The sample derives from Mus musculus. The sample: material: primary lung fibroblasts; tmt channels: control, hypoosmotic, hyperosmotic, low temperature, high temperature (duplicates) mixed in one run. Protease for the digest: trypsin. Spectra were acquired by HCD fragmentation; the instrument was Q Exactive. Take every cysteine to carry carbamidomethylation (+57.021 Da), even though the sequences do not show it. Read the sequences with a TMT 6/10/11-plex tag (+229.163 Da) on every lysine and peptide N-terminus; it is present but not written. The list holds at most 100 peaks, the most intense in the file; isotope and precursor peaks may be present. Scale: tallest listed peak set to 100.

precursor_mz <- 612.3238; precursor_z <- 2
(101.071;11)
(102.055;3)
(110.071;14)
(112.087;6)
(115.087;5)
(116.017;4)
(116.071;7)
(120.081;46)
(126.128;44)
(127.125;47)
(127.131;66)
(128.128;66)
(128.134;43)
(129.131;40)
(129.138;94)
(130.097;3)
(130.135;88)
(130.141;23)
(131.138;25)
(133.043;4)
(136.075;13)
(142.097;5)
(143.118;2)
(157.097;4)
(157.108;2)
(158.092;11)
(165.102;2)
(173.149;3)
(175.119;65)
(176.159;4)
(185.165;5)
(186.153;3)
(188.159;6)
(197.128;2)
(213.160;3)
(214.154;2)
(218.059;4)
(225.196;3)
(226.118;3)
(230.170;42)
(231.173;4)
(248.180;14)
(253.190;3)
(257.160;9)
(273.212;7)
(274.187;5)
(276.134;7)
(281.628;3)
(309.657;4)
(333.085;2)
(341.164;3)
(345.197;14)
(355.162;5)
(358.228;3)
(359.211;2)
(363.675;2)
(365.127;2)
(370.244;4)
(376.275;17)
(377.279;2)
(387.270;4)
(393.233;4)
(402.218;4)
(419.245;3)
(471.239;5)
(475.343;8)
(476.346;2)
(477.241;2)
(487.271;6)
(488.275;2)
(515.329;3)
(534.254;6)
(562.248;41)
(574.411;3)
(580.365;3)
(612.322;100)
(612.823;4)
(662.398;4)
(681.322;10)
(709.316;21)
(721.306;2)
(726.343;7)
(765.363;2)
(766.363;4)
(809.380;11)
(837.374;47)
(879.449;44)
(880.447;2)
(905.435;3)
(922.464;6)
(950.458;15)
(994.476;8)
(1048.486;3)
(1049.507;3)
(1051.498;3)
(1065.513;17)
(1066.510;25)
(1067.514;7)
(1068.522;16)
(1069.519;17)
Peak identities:
ion	m/z
y1	175.119
y2	274.187
y3	387.270
y4	515.329
y5	662.398
y7	879.449
b1	345.197
b2	402.218
b3	562.248
b4	709.316
b5	837.374
b6	950.458
y1-18	157.108
y1-17	158.092
y2-17	257.160
y3-17	370.244
a3	534.254
a4	681.322
a5	809.380
a6	922.464
precursor^2	612.322
int. LV-28	185.165
int. LV	213.160
int. GC	218.059
int. FQ	276.134
int. GCF	365.127
imm. Q	101.071
imm. R-17	112.087
imm. F	120.081
imm. C(cam)	133.043
intact tag	230.170
tag reporter	126.128
tag reporter	127.125
tag reporter	127.131
tag reporter	128.128
tag reporter	128.134
tag reporter	129.131
tag reporter	129.138
tag reporter	130.135
tag reporter	130.141
tag reporter	131.138
intact tag isotope	231.173
precursor^2 isotope	612.823
y7 isotope	880.447
Suggested sequence: DGCFQLVR 99%
Modified residues: only the fixed ones | Intensity explained: 78% | Protein's organism: Mus musculus | Order taken from the database: none